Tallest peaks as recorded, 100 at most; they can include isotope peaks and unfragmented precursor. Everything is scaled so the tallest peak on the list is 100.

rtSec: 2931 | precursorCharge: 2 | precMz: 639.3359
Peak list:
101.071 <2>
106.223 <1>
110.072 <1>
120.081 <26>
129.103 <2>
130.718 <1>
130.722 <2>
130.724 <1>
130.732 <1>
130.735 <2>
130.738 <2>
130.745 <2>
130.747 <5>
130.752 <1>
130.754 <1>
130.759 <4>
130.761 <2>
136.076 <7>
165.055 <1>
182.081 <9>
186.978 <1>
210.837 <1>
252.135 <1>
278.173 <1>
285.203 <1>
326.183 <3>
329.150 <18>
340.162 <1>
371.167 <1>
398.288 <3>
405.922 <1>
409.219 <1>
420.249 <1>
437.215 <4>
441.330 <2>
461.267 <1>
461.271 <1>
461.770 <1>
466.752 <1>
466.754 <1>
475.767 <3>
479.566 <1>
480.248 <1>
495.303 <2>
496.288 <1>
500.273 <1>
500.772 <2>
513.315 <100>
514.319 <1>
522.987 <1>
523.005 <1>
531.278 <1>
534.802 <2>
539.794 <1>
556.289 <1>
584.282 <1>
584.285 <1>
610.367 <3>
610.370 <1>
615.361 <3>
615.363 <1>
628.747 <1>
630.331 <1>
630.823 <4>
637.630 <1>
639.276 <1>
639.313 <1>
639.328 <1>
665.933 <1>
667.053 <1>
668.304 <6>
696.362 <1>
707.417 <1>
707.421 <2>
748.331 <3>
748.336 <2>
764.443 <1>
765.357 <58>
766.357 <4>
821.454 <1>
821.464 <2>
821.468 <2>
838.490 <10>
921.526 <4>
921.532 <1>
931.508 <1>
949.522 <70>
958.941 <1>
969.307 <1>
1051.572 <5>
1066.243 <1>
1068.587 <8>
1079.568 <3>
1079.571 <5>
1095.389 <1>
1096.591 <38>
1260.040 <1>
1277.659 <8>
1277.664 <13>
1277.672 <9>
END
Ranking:
1) RKLDPPGGQFY (confident, 99%)
Calculated mass: 1276.6564 Da
Precursor mass error: +0.6 ppm
Bonds covered: 9 of 10
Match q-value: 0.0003
Taxon: Homo sapiens
Peak annotations:
* 101.071 = Q immonium
* 120.081 = F immonium
* 136.076 = Y immonium
* 182.081 = y1
* 252.135 = PPG internal
* 285.203 = b2
* 329.150 = y2
* 340.162 = PGGQ internal
* 398.288 = b3
* 437.215 = PPGGQ internal
* 466.752 = b9-NH3(2+)
* 495.303 = b4-H2O
* 496.288 = b4-NH3
* 513.315 = b4
* 514.319 = b4 13C
* 539.794 = b10-H2O(2+)
* 584.285 = PPGGQF internal
* 610.367 = b5
* 630.331 = prec-H2O(2+)
* 630.823 = prec-NH3(2+)
* 668.304 = y6
* 707.421 = b6
* 748.331 = y7-NH3
* 764.443 = b7
* 765.357 = y7
* 766.357 = y7 13C
* 821.464 = b8
* 921.526 = a9
* 931.508 = b9-H2O
* 949.522 = b9
* 1079.568 = b10-NH3
* 1096.591 = b10
* 1277.664 = prec

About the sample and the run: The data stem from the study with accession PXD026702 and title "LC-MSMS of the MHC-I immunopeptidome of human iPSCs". Material from Homo sapiens was analysed. Enzyme: none (no digestion step). The data come from Q Exactive HF.